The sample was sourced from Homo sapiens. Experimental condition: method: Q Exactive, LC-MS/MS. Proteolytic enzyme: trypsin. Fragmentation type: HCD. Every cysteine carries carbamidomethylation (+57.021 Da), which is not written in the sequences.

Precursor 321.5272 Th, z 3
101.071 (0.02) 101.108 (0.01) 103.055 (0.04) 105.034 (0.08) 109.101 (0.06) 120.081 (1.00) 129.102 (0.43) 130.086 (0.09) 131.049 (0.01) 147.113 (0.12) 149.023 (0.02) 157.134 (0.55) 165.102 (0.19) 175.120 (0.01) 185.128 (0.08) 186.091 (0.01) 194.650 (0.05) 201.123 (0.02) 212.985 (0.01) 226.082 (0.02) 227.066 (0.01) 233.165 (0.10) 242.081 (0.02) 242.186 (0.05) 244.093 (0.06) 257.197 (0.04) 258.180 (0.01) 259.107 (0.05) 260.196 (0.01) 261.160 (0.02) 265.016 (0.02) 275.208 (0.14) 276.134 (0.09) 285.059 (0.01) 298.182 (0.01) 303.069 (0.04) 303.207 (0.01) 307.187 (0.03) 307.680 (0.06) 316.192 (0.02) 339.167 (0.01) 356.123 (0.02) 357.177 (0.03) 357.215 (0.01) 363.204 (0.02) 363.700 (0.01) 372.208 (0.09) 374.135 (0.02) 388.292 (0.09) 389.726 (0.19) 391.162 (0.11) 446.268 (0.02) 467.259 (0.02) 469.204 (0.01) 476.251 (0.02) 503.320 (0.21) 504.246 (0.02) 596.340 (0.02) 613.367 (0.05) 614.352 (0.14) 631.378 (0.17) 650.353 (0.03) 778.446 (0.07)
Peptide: ALFQDIKK
Posterior probability: 99%
Other candidates: none close
Chemical formula: C45H75N11O12; Precursor mass error: +0.1 ppm; Explained intensity: 82%; Bonds covered: 7 of 7; Protein: Ferritin light chain (FTL, P02792); Species: Homo sapiens; Neutral mass: 961.560 Da; Residues whose order the peaks leave open: none
Peak labels: 101.071 = imm Q, 101.108 = imm K, 120.081 = imm F, 129.102 = y1-H2O, 130.086 = y1-NH3, 147.113 = y1, 157.134 = a2, 185.128 = b2, 194.650 = y3++, 233.165 = LF-CO internal, 242.186 = IK internal, 244.093 = QD internal, 257.197 = y2-H2O, 258.180 = y2-NH3, 261.160 = LF internal, 275.208 = y2, 276.134 = FQ internal, 307.187 = y5-H2O++, 307.680 = y5-NH3++, 316.192 = y5++, 357.177 = QDI internal, 357.215 = DIK internal, 388.292 = y3, 389.726 = y6++, 391.162 = FQD internal, 446.268 = y7++, 503.320 = y4, 504.246 = LFQD internal, 613.367 = y5-H2O, 614.352 = y5-NH3, 631.378 = y5, 778.446 = y6